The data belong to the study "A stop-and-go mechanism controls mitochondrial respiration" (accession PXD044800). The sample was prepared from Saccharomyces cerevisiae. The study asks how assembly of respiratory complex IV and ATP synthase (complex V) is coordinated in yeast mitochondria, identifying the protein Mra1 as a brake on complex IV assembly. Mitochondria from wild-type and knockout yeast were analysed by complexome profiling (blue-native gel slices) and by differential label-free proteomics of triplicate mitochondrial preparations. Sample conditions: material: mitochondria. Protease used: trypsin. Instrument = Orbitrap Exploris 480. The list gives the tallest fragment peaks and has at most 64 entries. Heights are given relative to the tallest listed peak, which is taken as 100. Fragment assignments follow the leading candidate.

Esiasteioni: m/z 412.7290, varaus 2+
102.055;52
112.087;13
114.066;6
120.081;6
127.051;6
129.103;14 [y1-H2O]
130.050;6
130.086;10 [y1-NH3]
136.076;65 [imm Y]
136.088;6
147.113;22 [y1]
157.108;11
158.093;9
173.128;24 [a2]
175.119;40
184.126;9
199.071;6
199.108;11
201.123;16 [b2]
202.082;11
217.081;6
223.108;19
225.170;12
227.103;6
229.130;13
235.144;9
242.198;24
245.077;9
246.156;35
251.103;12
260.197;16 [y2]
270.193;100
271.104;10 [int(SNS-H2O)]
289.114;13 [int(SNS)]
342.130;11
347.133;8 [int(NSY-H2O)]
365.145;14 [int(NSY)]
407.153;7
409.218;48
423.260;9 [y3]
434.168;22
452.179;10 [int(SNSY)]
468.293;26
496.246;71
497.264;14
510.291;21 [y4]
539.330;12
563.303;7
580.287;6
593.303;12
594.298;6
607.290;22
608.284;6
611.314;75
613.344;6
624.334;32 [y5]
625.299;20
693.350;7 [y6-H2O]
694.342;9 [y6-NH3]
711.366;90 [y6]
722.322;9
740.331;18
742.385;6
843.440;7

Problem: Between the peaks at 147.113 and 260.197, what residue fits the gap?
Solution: Spacing 113.084 -> leucine or isoleucine (L/I), residue mass 113.084.

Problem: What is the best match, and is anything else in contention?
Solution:
1. LSNSYIK, firm

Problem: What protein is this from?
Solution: Pentamidine resistance factor, mitochondrial (PNT1, P38969), residues 236 to 242.